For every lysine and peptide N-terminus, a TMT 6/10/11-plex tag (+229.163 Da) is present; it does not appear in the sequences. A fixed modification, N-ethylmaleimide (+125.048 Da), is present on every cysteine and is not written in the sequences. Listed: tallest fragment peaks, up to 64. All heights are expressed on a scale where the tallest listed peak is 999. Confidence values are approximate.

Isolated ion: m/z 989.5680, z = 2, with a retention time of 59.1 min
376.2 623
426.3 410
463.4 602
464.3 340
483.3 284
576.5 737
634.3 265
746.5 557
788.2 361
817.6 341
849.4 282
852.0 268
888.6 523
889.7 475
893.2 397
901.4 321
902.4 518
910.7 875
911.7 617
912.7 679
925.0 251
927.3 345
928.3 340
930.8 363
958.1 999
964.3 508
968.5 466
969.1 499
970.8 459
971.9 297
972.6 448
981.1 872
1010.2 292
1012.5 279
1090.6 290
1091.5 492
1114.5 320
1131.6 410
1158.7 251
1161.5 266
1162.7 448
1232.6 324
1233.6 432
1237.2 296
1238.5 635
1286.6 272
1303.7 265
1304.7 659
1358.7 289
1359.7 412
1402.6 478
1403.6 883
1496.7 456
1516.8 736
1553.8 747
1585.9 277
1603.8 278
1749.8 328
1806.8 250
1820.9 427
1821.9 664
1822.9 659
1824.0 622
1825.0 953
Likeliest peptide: PVGHCLEAAAVLSK
How sure: confident
Explained intensity: 20% | Bonds covered: 10 of 13 | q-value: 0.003 | Protein match: Pyruvate dehydrogenase E1 component subunit beta, mitochondrial (Pdhb, Q9D051) | Protein positions: 245-258 | Neutral mass: 1977.121 Da | Residues whose order the peaks leave open: P1-V2, C5-E7
Explained peaks: 376.2 [y1] | 426.3 [b2] | 463.4 [y2] | 483.3 [b3] | 576.5 [y3] | 746.5 [y5] | 817.6 [y6] | 888.6 [y7] | 1090.6 [b7] | 1161.5 [b8] | 1232.6 [b9] | 1303.7 [b10] | 1358.7 [y10] | 1402.6 [b11]

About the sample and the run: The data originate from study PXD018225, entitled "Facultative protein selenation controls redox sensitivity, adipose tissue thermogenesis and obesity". Taxonomy: Mus musculus. Proteins were cut into peptides with trypsin. Spectra from LTQ Orbitrap Velos, fragmentation method CID. MS2 resolution: low (0.5 m/z tolerance).